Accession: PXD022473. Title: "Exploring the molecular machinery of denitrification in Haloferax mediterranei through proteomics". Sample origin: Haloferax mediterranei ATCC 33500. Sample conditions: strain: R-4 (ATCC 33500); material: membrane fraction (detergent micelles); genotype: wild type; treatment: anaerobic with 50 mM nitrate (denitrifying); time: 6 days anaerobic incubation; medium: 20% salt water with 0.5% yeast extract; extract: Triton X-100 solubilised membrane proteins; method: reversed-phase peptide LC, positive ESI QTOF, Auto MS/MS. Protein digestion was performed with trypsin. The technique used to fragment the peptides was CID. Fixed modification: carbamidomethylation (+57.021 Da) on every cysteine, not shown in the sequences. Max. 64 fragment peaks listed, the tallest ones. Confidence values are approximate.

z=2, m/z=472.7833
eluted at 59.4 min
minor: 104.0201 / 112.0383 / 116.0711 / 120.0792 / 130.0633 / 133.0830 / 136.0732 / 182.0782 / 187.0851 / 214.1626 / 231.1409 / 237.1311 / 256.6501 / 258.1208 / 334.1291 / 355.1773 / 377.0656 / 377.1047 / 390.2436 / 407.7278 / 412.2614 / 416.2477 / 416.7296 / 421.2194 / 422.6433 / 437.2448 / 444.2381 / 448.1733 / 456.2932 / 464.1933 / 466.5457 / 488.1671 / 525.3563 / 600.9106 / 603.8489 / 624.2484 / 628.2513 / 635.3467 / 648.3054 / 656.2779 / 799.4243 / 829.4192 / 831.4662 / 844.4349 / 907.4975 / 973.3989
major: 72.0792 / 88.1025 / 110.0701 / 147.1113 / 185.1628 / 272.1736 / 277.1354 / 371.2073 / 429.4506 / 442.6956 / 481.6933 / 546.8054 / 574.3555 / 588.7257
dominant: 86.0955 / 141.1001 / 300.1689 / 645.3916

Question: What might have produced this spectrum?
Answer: LWAIVNTK, 95%

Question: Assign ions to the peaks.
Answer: {"immonium V": 72.08, "immonium L/I": 86.10, "y1+": 147.11, "y4++": 231.14, "a2+": 272.17, "b2+": 300.17, "b3+": 371.21, "y7-NH3++": 407.73, "y7++": 416.25, "y4-NH3+": 444.24, "y5+": 574.36, "y6+": 645.39, "y7+": 831.47}

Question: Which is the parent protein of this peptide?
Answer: ABC transporter permease (ugpE, I3R8K4), residues 142 to 149.

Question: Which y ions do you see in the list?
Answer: y1, y4, y5, y6 and y7.

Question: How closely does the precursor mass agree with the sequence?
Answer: Taking 472.7818 as the calculated m/z, the error equals +3.1 ppm.